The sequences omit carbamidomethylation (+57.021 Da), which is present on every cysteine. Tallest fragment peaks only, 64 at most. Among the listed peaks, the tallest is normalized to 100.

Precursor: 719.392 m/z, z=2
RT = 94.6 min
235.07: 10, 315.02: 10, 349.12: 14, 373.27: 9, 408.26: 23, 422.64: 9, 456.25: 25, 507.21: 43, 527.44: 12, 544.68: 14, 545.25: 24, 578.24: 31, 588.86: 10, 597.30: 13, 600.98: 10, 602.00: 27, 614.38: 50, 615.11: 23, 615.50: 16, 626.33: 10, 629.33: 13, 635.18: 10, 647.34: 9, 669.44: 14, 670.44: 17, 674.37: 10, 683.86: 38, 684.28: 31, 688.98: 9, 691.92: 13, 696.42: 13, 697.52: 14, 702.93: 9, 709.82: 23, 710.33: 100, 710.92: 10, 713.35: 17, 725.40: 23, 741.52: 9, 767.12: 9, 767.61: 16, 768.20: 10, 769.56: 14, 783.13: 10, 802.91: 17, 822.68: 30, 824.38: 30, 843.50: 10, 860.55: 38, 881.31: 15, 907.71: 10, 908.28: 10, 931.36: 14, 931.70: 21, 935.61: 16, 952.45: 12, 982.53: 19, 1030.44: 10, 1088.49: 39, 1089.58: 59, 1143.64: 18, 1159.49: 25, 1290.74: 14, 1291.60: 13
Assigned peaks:
- 710.33: precursor-H2O 2+
- 614.38: y_6
- 507.21: b_4
- 860.55: y_8
- 578.24: b_5
- 824.38: b_7
- 1159.49: y_11
- 456.25: y_4
- 725.40: b_6
- 408.26: b_3
- 982.53: b_9
- 713.35: y_7
- 881.31: b_8
- 696.42: y_7-NH3
- 843.50: y_8-NH3
Peptide candidates:
  (+27.99)-LHEVAFVGTPLAR - high
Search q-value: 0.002
Organism: Prymnesium parvum
Measured neutral mass: 1436.769 Da
Order taken from the database: L1-H2, P10-R13

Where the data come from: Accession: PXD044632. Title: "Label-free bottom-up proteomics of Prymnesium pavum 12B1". The analysed material came from Prymnesium parvum. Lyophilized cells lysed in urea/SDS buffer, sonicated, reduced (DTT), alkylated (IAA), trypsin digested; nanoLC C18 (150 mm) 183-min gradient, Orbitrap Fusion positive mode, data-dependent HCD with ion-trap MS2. Sample details: strain: 12B1; material: lyophilized cell pellet; extract: tryptic peptides (urea/SDS lysate). Protease: trypsin. Instrument = Orbitrap Fusion; fragmentation = CID. Fragment tolerance: 0.5 m/z.